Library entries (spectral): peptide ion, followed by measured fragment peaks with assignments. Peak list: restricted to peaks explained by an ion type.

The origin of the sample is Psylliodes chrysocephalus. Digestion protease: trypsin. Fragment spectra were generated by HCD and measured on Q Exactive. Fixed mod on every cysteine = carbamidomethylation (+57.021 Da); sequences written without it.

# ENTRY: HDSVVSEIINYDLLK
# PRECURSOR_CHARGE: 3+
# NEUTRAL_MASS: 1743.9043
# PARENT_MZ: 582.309
                  m/z    Relative intensity            assignment
             129.1023                  0.49                y1-H2O
             130.0864                  0.51                y1-NH3
             147.1129                  1.00                    y1
             260.1969                  0.34                    y2
             439.1928                  0.38                    b4
             538.2668                  0.31                    b5
             736.3250                  0.26                b7-H2O
             754.3389                  0.66                    b7
             765.4132                  0.56                    y6
             867.4171                  0.31                    b8
             878.5003                  0.44                    y7
Assignment confidence: 99%

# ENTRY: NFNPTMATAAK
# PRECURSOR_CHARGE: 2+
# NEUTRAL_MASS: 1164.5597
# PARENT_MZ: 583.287
                  m/z    Relative intensity            assignment
              84.0814                  0.26        immonium K-NH3
              87.0559                  0.22                    a1
             120.0811                  0.30            immonium F
             129.1024                  0.28                y1-H2O
             147.1127                  0.11                    y1
             234.1237                  1.00                    a2
             245.0923                  0.22                b2-NH3
             262.1186                  0.77                    b2
             359.1340                  0.11                b3-NH3
             376.1627                  0.19                    b3
             390.2339                  0.11                    y4
             395.7098                  0.19                  y8++
             461.2710                  0.13                    y5
             592.3144                  0.08                    y6
             693.3610                  0.09                    y7
             790.4136                  0.75                    y8
             904.4557                  0.35                    y9
Assignment confidence: 99%